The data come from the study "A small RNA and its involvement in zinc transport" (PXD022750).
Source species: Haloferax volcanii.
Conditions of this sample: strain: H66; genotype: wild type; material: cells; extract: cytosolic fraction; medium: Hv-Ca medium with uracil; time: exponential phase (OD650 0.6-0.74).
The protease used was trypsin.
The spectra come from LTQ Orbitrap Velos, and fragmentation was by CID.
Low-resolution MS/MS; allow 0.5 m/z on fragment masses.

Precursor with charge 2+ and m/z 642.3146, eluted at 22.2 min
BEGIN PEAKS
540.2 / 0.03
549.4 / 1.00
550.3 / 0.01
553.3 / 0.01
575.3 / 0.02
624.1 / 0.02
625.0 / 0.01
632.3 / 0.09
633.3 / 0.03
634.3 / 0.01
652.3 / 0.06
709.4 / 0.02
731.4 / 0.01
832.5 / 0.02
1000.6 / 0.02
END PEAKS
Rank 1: ADPPATVGPSTDR, 99%
PTMs: none | Chemical formula: C53H86N16O21 | Calculated mass: 1282.6153 Da | Share of listed intensity explained: 91% | Backbone bonds with an ion: 5 of 12 | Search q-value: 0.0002 | Neutral mass: 1282.615 Da | Residues the ladder does not order: A1-D2, P4-T6, P9-R13
Peak identities: y11-H2O++ 540.2; y11++ 549.4; b6 553.3; y5 575.3; y6 632.3; b7 652.3; y10 1000.6